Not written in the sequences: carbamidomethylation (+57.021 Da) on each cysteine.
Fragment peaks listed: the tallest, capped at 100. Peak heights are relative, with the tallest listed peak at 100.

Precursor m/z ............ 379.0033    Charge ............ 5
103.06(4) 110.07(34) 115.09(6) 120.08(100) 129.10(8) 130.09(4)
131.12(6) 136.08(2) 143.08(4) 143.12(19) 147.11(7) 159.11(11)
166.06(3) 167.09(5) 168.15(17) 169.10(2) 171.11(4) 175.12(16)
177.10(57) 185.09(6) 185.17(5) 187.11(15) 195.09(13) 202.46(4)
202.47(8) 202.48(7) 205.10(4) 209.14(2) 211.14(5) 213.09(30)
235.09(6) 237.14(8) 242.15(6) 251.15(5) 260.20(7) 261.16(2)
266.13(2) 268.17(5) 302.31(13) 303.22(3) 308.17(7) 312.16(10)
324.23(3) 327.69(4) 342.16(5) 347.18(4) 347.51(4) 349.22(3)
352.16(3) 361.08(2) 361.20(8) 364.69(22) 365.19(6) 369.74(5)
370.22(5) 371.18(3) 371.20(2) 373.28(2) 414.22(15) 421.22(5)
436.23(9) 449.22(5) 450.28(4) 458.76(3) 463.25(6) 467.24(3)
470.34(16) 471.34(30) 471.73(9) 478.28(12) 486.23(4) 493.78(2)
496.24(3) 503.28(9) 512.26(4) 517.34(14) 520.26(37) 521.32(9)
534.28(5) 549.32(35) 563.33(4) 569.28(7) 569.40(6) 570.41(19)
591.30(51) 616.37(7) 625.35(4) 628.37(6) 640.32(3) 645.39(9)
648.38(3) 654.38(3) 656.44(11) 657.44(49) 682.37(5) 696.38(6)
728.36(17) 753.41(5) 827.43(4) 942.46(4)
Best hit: GFGHIGIAVPDVHGACKR, 0.99
Modified residues: only the fixed ones | Molecular formula: C83H131N27O22S | Calculated monoisotopic mass: 1889.9683 Da | Bond coverage: 14 of 17
Peak labels:
110.07,immonium H
120.08,immonium F
175.12,y(1)
177.10,a(2)
205.10,b(2)
242.15,int GIA
266.13,int HGA
268.17,int AVP
303.22,y(2)
308.17,int GHI
312.16,int VPD
342.16,int FGH
347.18,y(9)+++
347.51,y(9)+++ iso1
352.16,int DVH
364.69,y(6)++
365.19,int GHIG
414.22,y(7)++
449.22,int PDVH
463.25,y(3)
471.73,y(8)++
512.26,b(5)
520.26,y(9)++
534.28,y(4)
569.28,b(6)
591.30,y(5)
654.38,a(7)
682.37,b(7)
728.36,y(6)
753.41,b(8)
827.43,y(7)
942.46,y(8)

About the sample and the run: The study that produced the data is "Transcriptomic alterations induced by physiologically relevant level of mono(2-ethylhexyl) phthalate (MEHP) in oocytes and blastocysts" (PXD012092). Species sampled: Bos taurus. Pooled oocytes lysed in 8 M urea, reduced, alkylated, trypsin digested, desalted on Oasis HLB; nanoAcquity UPLC with a T3 HSS C18 column and a 155 min gradient; Q Exactive HF, DDA Top20. Recorded for this sample: material: in vitro matured oocytes (pool of 200). Proteins were cut into peptides with trypsin.